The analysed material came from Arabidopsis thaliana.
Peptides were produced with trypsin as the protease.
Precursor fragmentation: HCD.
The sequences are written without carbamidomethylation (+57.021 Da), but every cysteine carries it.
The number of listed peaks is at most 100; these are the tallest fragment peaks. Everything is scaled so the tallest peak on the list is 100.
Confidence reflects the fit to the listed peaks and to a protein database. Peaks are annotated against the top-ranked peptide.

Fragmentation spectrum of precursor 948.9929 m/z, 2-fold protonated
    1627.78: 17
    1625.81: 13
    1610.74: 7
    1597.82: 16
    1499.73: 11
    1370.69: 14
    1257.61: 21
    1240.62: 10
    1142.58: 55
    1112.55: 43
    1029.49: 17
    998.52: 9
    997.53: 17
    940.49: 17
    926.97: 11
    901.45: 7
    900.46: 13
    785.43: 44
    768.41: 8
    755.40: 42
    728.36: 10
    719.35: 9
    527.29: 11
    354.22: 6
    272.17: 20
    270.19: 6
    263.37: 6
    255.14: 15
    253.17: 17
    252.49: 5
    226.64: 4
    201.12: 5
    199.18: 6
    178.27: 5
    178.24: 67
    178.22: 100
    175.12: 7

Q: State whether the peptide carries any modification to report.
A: Negative.

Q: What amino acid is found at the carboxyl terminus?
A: Arginine, written R.

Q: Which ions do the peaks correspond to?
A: 175.12 = y1, 272.17 = y2, 785.43 = y7, 900.46 = y8, 1029.49 = y9, 1142.58 = y10, 1257.61 = y11, 1370.69 = y12, 1499.73 = y13, 1627.78 = y14, 270.19 = b2, 527.29 = b4, 755.40 = b6, 997.53 = b8, 1112.55 = b9, 1240.62 = b10, 728.36 = b12++, 1625.81 = b14, 255.14 = y2-NH3, 354.22 = y3-NH3, 768.41 = y7-NH3, 1610.74 = y14-NH3, 253.17 = b2-NH3, 719.35 = b12-H2O++, 1597.82 = a14, 940.49 = prec-NH3++

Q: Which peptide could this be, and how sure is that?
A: LRQEIDLEDQNTAVPR
How sure: firm